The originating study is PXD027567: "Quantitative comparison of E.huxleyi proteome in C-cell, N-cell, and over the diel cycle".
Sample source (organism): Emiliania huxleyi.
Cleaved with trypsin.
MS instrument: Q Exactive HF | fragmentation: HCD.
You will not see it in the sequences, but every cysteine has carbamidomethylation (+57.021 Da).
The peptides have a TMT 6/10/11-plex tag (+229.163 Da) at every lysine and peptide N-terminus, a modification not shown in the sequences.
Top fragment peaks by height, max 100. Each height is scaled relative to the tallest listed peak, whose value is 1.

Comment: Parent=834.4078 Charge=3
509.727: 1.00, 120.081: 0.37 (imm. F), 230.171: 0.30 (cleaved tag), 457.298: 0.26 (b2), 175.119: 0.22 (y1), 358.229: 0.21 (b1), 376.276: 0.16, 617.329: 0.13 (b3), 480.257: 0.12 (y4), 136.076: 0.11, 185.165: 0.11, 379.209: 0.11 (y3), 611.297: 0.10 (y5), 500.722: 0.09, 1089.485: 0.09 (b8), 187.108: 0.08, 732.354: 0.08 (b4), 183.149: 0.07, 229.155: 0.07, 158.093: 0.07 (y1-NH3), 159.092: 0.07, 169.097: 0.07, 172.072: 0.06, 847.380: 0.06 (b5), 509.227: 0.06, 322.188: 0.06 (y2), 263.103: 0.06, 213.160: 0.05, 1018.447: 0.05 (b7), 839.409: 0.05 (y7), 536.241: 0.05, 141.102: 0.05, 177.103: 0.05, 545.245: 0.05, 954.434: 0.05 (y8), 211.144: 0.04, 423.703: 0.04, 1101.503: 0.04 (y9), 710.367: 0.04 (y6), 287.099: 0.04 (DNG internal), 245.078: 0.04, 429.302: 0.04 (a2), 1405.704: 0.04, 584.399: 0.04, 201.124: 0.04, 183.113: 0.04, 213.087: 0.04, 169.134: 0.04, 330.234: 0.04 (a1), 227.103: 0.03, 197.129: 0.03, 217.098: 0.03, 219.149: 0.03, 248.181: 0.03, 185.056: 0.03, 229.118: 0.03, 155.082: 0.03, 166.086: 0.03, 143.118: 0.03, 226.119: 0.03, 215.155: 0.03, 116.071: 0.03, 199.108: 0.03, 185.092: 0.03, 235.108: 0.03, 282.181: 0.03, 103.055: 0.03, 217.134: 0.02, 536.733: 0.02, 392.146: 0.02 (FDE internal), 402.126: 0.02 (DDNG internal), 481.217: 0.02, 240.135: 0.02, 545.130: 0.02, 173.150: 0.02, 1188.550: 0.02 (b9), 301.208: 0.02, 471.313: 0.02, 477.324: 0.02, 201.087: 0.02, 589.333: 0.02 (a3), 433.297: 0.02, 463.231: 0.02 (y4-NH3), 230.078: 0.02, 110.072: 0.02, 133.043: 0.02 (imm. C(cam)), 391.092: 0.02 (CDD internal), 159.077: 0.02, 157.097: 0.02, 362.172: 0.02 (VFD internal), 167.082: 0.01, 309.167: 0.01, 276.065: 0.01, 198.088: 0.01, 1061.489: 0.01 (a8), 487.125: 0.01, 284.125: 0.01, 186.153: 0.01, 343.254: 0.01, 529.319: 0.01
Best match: QVCDDNGAVLVFDEVMTGFR, 99%
PTMs: only the fixed ones
Error: +3.4 ppm
Explained intensity: 43%
Neutral mass: 2500.202 Da